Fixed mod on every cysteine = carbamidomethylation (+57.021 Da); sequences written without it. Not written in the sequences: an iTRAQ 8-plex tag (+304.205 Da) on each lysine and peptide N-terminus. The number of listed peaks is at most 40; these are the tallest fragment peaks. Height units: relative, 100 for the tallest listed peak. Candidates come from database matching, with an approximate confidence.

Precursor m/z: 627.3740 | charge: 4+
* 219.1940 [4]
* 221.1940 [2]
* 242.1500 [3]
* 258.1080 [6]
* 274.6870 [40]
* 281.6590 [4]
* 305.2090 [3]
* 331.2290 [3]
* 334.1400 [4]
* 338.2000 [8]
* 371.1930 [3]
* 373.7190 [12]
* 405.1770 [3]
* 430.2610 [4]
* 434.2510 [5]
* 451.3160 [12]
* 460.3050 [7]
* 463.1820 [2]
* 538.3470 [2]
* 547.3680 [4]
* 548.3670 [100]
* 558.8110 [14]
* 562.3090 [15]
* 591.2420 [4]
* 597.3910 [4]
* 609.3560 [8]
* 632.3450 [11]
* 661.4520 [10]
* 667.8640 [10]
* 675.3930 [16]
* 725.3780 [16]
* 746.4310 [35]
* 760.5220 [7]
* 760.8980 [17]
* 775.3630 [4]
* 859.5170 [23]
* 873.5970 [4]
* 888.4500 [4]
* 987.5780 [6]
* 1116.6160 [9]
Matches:
#1 EQLAIQEFADALLVIPK | near certain, 99%
Error: +0.0 ppm; Share of listed intensity explained: 69%; Backbone bonds with an ion: 12 of 16; Stretches of unproven order: F8-L12
Fragment annotation: 548.3670 y2, 274.6870 y2++, 746.4310 b4, 859.5170 b5, 675.3930 b3, 562.3090 b2, 451.3160 y1, 661.4520 y3, 1116.6160 b7, 760.5220 y4, 258.1080 int(QE), 987.5780 b6, 434.2510 b1, 334.1400 int(FAD), 873.5970 y5, 405.1770 int(QEF), 331.2290 y3++, 371.1930 int(IQE), 242.1500 int(QL), 305.2090 cleaved tag, 463.1820 int(EFAD)

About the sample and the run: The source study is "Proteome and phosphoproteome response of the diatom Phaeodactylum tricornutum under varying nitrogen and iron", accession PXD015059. organism=Phaeodactylum tricornutum. Sample conditions: material: cells. Peptides were generated by digestion with trypsin. Instrument = LTQ Orbitrap Velos.